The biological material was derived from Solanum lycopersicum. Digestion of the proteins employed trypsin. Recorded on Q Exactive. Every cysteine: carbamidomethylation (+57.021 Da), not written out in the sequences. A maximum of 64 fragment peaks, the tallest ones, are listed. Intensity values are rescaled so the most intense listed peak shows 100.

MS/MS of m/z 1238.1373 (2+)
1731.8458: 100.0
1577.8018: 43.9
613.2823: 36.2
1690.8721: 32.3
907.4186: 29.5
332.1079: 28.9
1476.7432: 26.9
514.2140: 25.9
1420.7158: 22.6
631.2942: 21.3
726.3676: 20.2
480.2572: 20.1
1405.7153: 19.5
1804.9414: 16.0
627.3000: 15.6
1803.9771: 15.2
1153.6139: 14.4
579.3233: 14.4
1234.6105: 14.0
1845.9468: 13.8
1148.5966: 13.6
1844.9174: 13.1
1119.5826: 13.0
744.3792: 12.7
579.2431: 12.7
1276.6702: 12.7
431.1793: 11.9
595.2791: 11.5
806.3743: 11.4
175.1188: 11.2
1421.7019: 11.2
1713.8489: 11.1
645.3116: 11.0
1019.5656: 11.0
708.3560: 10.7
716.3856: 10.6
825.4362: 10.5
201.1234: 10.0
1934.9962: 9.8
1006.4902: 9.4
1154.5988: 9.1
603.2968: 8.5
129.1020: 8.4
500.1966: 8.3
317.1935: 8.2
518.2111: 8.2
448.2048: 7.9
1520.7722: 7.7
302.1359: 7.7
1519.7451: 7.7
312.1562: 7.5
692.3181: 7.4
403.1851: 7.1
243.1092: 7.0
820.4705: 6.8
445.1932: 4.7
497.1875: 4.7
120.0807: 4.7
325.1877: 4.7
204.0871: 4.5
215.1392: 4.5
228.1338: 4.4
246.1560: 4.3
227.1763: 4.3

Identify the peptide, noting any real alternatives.
GQGGIQMLLTAEQEAQQIVYAAR (99%)

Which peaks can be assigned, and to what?
175.1188 [y1], 228.1338 [internal GGI], 243.1092 [b3], 246.1560 [y2], 302.1359 [internal TAE], 317.1935 [y3], 480.2572 [y4], 579.3233 [y5], 820.4705 [y7], 1019.5656 [y9], 1148.5966 [y10], 1276.6702 [y11], 1405.7153 [y12], 1476.7432 [y13], 1577.8018 [y14], 1690.8721 [y15], 1803.9771 [y16], 1934.9962 [y17]